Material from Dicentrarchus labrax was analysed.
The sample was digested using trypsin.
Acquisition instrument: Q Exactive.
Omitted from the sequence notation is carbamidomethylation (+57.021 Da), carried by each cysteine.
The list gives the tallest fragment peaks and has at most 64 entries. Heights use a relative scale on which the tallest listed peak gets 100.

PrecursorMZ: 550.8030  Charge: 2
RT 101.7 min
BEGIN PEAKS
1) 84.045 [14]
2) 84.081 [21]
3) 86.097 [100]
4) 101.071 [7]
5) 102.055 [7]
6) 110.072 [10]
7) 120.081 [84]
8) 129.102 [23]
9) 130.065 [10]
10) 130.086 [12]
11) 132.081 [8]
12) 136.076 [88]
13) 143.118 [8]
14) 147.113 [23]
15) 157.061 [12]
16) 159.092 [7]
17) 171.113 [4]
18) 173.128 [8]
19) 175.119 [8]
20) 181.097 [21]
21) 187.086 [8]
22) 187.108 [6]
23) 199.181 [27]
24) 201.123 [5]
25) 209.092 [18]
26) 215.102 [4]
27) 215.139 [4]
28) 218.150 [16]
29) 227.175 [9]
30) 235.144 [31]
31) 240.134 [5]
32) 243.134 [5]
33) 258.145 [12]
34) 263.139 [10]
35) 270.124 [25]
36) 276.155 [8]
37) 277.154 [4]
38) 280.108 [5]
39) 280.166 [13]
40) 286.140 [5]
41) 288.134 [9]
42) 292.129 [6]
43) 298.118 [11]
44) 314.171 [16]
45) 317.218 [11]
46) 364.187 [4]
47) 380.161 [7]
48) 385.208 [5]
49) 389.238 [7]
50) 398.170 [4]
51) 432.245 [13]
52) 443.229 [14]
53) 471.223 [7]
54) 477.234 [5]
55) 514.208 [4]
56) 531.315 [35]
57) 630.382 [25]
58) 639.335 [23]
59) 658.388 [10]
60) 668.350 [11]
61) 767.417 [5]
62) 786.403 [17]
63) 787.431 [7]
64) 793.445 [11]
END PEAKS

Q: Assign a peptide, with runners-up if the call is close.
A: [-17.0265]-QPVYVVDVAK
Certainty: firm, 99%
Could also be: none

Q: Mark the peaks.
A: y1 at 147.113; y2 at 218.150; y3 at 317.218; y4 at 432.245; y5 at 531.315; y6 at 630.382; y7 at 793.445; b2 at 209.092; b4 at 471.223; y1-H2O at 129.102; y1-NH3 at 130.086; y2-NH3 at 201.123; a1 at 84.045; a2 at 181.097; a3 at 280.166; a4 at 443.229; int(DVA) at 286.140; int(VVD) at 314.171; int(VDVA) at 385.208; int(YVVD) at 477.234; immonium K-NH3 at 84.081; immonium Q at 101.071; immonium Y at 136.076

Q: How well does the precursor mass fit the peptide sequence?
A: The computed m/z is 550.8030; the error is therefore +0.1 ppm.